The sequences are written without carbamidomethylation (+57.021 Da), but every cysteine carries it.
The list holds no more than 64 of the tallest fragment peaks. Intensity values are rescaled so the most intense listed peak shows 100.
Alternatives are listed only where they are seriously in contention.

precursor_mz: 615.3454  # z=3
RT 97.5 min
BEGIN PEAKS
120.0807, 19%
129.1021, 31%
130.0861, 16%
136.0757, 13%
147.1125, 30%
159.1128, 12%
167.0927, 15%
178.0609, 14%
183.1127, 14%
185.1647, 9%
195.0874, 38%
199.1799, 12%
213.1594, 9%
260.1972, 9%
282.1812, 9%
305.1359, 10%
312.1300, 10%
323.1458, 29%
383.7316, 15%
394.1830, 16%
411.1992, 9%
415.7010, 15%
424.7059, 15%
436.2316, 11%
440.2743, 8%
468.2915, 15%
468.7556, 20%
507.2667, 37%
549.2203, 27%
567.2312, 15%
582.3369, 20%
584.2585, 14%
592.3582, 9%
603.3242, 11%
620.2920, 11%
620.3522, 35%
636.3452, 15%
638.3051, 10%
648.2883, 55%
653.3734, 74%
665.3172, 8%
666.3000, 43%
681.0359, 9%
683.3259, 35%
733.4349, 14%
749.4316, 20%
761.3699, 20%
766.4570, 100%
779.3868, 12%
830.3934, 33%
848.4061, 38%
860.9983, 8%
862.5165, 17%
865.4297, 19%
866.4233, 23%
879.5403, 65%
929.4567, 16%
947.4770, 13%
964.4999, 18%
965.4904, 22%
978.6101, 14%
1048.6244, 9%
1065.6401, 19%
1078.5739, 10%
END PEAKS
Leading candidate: unknown
Neutral mass: 1843.014 Da

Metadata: Proteins were digested with trypsin. Which instrument and fragmentation? Orbitrap Exploris 480 and HCD.